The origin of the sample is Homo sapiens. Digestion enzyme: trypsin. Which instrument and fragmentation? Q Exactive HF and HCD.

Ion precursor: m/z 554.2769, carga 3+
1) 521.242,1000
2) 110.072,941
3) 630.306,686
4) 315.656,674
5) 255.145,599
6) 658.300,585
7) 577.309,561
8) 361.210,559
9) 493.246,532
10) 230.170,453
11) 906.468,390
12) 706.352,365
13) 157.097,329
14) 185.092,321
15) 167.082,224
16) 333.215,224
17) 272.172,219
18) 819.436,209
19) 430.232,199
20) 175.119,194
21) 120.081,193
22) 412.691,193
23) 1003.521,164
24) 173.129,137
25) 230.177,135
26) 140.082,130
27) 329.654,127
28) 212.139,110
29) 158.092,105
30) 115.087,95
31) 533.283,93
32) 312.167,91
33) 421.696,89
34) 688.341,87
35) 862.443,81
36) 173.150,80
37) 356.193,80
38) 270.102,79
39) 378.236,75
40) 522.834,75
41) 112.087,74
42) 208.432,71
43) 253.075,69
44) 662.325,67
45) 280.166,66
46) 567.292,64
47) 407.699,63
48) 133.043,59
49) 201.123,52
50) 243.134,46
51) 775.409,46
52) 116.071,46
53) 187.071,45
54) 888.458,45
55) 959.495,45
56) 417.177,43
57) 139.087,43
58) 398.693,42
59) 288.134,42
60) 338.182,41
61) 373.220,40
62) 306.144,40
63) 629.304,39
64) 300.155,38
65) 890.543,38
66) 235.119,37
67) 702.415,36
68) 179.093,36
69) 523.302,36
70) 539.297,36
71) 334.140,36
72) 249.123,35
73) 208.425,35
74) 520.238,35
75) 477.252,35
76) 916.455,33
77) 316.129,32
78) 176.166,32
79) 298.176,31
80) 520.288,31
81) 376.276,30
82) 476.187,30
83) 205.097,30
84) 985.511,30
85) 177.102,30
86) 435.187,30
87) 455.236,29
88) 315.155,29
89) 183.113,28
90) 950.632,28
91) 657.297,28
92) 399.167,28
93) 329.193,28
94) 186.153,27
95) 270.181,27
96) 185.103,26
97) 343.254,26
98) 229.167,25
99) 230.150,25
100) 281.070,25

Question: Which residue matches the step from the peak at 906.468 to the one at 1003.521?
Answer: The gap is 97.053, which matches proline (P), residue mass 97.053.

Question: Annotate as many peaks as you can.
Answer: {"110.072": "H immonium", "112.087": "R-NH3 immonium", "120.081": "F immonium", "133.043": "C(cam) immonium", "157.097": "internal PS-CO", "158.092": "y1-NH3", "167.082": "internal PS-H2O", "173.129": "internal SI-CO", "175.119": "y1", "177.102": "internal GF-CO", "183.113": "internal SI-H2O", "185.092": "internal PS", "187.071": "internal EG", "201.123": "internal SI", "205.097": "internal GF", "230.170": "intact tag", "235.119": "internal HP", "243.134": "internal IE", "249.123": "internal FT", "255.145": "y2-NH3", "272.172": "y2", "280.166": "internal PSI-H2O", "288.134": "internal GFT-H2O", "298.176": "internal PSI", "300.155": "internal IEG", "306.144": "internal GFT", "316.129": "internal EGF-H2O", "329.654": "b3^2", "333.215": "a1", "334.140": "internal EGF", "356.193": "y3-NH3", "361.210": "b1", "373.220": "y3", "412.691": "b5-H2O^2", "421.696": "b5^2", "435.187": "internal EGFT", "493.246": "a2", "520.288": "y4", "521.242": "b2", "577.309": "y5", "630.306": "a3", "658.300": "b3", "688.341": "y6-H2O", "706.352": "y6", "819.436": "y7", "888.458": "y8-H2O", "906.468": "y8", "985.511": "y9-H2O", "1003.521": "y9"}

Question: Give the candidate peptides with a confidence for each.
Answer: [TMT6plex]-MC[Carbamidomethyl]HPSIEGFTPR, probability 99%

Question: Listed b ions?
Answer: b1, b2, b3 and b5.